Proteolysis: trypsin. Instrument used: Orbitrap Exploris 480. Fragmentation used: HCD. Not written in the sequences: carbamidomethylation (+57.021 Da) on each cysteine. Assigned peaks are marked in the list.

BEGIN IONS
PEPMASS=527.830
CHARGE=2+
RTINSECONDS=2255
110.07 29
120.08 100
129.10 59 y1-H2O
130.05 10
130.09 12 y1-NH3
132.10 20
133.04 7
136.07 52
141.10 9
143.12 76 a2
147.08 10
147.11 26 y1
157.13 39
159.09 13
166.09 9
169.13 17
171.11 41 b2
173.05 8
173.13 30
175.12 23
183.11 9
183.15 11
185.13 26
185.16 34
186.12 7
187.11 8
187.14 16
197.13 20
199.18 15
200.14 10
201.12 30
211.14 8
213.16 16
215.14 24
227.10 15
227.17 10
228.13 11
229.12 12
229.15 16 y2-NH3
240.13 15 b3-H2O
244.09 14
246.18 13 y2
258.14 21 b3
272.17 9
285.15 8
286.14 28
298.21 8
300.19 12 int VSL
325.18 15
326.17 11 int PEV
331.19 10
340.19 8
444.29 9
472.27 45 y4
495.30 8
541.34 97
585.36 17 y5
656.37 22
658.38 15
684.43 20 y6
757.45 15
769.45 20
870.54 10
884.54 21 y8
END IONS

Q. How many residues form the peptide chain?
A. The peptide is 10 residues long.

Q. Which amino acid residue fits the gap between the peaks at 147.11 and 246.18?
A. A residue mass of 99.07, that of valine (V), matches the observed gap of 99.07.

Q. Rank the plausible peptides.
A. AVSLVLPEVK 99%